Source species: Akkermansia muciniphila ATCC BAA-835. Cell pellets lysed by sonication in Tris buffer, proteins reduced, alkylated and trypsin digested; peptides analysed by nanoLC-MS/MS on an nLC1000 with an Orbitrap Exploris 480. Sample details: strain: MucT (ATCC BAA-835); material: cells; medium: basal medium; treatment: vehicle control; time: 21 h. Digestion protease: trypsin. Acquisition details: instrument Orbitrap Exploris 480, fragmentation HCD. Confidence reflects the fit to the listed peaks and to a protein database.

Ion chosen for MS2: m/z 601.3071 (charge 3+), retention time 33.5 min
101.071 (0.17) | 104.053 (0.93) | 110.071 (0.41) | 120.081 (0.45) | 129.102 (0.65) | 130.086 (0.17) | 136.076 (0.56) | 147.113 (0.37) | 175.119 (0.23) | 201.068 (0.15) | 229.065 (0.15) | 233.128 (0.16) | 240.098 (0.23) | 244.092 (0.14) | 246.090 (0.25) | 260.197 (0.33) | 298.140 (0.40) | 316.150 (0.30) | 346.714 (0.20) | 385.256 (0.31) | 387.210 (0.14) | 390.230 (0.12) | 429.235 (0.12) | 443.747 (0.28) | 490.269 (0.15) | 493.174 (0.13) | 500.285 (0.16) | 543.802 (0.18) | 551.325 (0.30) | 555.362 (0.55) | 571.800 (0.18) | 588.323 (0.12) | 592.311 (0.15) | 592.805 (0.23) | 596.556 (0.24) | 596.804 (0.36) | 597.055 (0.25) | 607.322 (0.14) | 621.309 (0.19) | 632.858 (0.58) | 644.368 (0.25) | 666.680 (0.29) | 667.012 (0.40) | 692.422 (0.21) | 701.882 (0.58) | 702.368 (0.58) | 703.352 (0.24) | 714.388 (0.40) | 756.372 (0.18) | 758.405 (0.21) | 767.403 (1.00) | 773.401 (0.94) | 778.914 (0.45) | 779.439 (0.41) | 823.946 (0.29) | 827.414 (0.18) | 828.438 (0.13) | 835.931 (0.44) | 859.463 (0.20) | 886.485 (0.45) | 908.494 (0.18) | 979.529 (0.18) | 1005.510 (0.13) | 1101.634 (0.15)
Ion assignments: 147.113: y_1, 260.197: y_2, 1101.634: y_9, 551.325: y_9++, 632.858: y_10++, 714.388: y_11++, 778.914: y_12++, 835.931: y_13++, 246.090: b_2, 129.102: y_1-H2O, 130.086: y_1-NH3, 827.414: y_13-NH3++, 229.065: b_2-NH3, 101.071: imm. Q, 104.053: imm. M, 136.076: imm. Y
Top candidate: MNEYYAQMREIILK [0.99]
Modified residues: none; Intensity explained: 31%; Source protein: Beta-galactosidase (Amuc_0771, B2UQ71); Measured neutral mass: 1800.899 Da; Residues the ladder does not order: A6-I12